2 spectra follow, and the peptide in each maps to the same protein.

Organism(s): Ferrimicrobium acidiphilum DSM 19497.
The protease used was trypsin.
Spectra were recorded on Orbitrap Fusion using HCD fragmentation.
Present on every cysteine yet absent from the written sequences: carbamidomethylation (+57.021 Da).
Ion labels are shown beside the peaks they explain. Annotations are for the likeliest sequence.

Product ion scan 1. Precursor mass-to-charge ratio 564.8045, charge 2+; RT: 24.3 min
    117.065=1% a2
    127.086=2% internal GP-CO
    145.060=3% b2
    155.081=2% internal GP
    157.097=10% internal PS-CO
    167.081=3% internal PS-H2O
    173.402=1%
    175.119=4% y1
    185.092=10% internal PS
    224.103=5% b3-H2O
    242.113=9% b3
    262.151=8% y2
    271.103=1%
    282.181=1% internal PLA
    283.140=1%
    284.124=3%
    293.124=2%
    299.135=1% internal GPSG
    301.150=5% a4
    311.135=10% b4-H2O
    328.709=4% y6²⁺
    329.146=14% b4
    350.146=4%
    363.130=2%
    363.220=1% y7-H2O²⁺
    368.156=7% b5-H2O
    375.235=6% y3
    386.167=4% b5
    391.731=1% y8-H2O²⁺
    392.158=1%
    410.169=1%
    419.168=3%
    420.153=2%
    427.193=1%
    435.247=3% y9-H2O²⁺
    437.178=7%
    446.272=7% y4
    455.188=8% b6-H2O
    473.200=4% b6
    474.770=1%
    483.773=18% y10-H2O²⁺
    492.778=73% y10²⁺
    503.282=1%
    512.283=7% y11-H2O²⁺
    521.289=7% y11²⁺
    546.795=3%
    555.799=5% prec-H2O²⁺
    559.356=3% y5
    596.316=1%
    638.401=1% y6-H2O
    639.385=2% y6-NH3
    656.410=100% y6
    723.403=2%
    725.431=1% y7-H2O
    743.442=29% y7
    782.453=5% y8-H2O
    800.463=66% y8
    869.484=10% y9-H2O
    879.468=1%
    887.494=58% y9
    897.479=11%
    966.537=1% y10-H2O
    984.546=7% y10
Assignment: SGPSGSPLALSR
Confidence in the match: 99%

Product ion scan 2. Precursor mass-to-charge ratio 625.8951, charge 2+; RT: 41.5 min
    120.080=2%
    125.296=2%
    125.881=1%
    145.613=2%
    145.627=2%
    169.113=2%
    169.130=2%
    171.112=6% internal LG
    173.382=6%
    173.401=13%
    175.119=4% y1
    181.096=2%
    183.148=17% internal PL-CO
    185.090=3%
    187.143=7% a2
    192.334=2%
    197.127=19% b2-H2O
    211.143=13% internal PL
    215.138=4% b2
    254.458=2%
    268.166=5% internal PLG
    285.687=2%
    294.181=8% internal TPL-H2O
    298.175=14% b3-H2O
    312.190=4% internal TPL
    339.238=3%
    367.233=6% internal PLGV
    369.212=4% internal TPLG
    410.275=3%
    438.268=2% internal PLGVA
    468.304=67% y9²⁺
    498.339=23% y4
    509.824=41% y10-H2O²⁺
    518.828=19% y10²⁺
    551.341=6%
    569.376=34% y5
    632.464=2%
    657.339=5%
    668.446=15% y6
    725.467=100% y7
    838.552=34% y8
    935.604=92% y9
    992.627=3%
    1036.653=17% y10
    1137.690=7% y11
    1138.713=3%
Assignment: ITTPLGVAPILR
Confidence in the match: 99%

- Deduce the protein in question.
  Uncharacterized protein (FEAC_18150, A0A0D8FT46).

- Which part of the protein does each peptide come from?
  SGPSGSPLALSR (83-94), ITTPLGVAPILR (158-169).

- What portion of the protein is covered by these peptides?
  Coverage 4% (24/609 residues).